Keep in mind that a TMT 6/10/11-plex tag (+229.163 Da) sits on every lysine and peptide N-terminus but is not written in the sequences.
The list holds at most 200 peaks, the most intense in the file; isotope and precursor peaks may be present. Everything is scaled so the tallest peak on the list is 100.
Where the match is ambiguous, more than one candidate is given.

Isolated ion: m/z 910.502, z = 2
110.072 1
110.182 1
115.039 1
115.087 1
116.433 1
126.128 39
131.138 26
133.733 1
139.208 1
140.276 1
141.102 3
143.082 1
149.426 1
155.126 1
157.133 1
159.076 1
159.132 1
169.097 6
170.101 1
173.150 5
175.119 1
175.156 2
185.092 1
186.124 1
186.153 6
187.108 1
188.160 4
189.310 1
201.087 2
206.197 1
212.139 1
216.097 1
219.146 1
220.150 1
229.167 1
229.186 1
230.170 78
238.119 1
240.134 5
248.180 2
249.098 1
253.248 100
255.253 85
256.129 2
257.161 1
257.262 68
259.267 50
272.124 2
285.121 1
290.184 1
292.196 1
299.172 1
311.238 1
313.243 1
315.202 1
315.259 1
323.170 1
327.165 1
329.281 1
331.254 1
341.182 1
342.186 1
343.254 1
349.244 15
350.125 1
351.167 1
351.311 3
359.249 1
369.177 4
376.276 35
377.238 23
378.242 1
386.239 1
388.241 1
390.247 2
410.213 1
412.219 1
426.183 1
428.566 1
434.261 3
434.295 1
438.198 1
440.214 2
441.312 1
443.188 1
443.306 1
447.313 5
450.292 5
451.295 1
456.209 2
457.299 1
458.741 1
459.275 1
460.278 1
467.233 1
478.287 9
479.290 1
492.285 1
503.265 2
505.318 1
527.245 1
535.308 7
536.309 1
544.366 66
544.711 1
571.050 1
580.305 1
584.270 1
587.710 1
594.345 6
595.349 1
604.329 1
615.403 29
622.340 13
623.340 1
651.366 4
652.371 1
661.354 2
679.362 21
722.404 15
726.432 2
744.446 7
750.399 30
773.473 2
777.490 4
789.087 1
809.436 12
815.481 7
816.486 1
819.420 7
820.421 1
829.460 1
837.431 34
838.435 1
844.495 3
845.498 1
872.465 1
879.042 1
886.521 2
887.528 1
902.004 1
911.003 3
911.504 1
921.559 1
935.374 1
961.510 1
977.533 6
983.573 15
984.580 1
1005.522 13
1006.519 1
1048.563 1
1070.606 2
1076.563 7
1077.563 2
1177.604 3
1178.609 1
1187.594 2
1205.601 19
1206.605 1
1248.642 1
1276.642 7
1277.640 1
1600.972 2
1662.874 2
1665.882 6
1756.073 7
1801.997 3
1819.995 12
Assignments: no assignments
Best match: not identified
Precursor neutral mass: 1818.989 Da

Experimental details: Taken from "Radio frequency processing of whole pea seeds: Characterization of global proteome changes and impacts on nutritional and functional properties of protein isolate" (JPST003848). Organism(s): Lathyrus oleraceus subsp. oleraceus. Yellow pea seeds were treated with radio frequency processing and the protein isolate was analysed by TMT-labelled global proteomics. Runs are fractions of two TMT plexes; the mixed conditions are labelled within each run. Conditions of this sample: material: seed protein isolate. The protease used was trypsin. Measurements were performed with Q Exactive as the instrument.